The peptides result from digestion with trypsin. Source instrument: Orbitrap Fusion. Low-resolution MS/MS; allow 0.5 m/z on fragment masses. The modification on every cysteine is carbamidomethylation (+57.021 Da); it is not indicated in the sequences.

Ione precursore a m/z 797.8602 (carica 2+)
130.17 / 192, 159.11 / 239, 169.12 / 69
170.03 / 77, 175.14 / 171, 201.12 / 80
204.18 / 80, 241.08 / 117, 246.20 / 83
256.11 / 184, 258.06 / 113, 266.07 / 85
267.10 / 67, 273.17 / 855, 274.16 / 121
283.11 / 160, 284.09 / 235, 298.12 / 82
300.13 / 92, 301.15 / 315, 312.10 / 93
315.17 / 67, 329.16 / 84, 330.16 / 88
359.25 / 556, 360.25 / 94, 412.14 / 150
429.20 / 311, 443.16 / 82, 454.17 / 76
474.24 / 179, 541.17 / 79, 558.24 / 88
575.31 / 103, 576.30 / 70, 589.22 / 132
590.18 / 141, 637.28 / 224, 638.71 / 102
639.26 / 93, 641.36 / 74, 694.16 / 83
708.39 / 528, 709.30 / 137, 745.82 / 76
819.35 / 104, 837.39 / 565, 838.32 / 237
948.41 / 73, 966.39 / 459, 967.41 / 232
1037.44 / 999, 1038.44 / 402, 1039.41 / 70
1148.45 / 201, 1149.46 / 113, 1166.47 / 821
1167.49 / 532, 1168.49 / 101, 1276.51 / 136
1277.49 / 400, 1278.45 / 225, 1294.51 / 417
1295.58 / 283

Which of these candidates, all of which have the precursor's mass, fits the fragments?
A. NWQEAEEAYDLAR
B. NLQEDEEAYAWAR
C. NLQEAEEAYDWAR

Answer A: NWQEAEEAYDLAR. Compare the matched b and y ions: 14 for A, 2 for B and 3 for C.

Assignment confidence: 99%
Fragment annotation: 175.14 = y(1); 246.20 = y(2); 359.25 = y(3); 474.24 = y(4); 637.28 = y(5); 708.39 = y(6); 837.39 = y(7); 966.39 = y(8); 1037.44 = y(9); 1166.47 = y(10); 1294.51 = y(11); 301.15 = b(2); 429.20 = b(3); 558.24 = b(4); 819.35 = y(7)-18; 948.41 = y(8)-18; 1148.45 = y(10)-18; 1276.51 = y(11)-18; 1277.49 = y(11)-17; 283.11 = b(2)-18; 284.09 = b(2)-17; 412.14 = b(3)-17; 541.17 = b(4)-17; 273.17 = a(2); 159.11 = immonium W; 360.25 = y(3)+i; 709.30 = y(6)+i; 838.32 = y(7)+i; 967.41 = y(8)+i; 1038.44 = y(9)+i; 1167.49 = y(10)+i; 1278.45 = y(11)-17+i; 1295.58 = y(11)+i